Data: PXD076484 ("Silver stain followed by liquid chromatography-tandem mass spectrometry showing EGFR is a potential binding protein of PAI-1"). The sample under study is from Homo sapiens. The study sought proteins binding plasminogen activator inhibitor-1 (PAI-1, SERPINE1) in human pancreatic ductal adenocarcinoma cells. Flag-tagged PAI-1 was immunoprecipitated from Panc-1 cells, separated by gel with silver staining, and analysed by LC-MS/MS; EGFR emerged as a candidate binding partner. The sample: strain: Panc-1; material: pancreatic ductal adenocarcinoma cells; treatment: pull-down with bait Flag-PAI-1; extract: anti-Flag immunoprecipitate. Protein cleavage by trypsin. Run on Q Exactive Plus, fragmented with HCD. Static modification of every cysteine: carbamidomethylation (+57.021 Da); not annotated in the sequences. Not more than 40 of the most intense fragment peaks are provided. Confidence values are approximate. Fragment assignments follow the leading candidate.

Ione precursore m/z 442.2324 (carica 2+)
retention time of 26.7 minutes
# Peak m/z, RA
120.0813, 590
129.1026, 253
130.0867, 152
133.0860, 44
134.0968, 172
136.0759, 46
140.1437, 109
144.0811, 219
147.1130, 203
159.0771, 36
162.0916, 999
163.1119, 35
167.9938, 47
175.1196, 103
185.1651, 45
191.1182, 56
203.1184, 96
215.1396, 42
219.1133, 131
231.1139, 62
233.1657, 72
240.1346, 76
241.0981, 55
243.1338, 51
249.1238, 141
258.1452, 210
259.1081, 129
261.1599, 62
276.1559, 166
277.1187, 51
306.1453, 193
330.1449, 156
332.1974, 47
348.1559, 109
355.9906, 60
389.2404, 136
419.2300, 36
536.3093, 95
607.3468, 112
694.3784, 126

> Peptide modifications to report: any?
Yes, as follows: acetylation on the N-terminus.

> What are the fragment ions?
mz,ion
162.0916,a1
120.0813,immonium F
129.1026,y1-H2O
258.1452,y2-H2O
147.1130,y1
306.1453,int. SAF
276.1559,y2
330.1449,b3-H2O
130.0867,y1-NH3
249.1238,a2
389.2404,y3
219.1133,int. AF
259.1081,b2-H2O
694.3784,y6
607.3468,y5
348.1559,b3
536.3093,y4
233.1657,int. FL-CO
261.1599,int. FL
191.1182,int. AF-CO
277.1187,b2
243.1338,int. LE
332.1974,int. AFL
215.1396,int. LE-CO
159.0771,int. SA
419.2300,int. SAFL

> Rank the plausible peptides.
- [+42.0106]-FSAFLEK [probable]